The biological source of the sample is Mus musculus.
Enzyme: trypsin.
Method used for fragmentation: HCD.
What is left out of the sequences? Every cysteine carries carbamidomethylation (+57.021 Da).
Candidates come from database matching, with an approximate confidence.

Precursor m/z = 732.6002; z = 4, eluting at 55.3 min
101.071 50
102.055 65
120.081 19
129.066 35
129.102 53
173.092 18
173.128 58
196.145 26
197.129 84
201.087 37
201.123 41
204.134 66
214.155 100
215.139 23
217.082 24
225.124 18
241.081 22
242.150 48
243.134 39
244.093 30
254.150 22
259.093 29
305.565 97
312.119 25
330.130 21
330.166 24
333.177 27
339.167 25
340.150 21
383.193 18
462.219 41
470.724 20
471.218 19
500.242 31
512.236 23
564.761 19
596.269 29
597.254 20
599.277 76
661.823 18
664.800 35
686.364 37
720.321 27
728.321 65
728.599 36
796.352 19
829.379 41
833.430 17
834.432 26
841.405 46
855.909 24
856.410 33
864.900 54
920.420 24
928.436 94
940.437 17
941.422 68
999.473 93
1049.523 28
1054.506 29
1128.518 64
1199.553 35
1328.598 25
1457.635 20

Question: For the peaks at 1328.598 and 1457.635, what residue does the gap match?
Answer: Taking the difference yields 129.037, in agreement with glutamate (E), residue mass 129.043.

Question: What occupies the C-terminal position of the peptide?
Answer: Lysine, i.e. K.

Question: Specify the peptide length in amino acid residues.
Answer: 26 residues.

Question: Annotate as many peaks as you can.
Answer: 204.134 [y2]; 333.177 [y3]; 462.219 [y4]; 599.277 [y5]; 728.321 [y6]; 841.405 [y7]; 928.436 [y8]; 999.473 [y9]; 500.242 [y9²⁺]; 1128.518 [y10]; 564.761 [y10²⁺]; 1199.553 [y11]; 1328.598 [y12]; 664.800 [y12²⁺]; 1457.635 [y13]; 829.379 [y15²⁺]; 864.900 [y16²⁺]; 242.150 [b2]; 129.102 [y1-H2O]; 720.321 [y13-H2O²⁺]; 920.420 [y17-NH3²⁺]; 225.124 [b2-NH3]; 339.167 [b3-H2O]; 340.150 [b3-NH3]; 596.269 [b5-H2O]; 597.254 [b5-NH3]; 940.437 [b8-H2O]; 941.422 [b8-NH3]; 470.724 [b8-H2O²⁺]; 471.218 [b8-NH3²⁺]; 1054.506 [b9-NH3]; 855.909 [b15-H2O²⁺]; 856.410 [b15-NH3²⁺]; 101.071 [a1]; 214.155 [a2]; 173.092 [internal EA-CO]; 173.128 [internal SL-CO]; 201.087 [internal EA]; 201.123 [internal SL]; 215.139 [internal EL-CO]; 217.082 [internal SE]; 241.081 [internal EE-H2O]; 243.134 [internal EL]; 244.093 [internal DQ]; 259.093 [internal EE]; 312.119 [internal EEA-H2O]; 330.130 [internal EEA]; 330.166 [internal SEL]; 102.055 [imm(E)]

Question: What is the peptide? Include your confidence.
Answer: QIDQEKSELQASLEEAEASLEHEEGK
Match probability: 99%

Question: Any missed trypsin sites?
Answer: The missed-cleavage count is 1, with no cut after K6.

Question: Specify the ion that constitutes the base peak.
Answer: m/z 214.155 corresponds to a2, i.e. the first 2 residues (QI), charge 1+, minus CO.

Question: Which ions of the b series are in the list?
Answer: b2.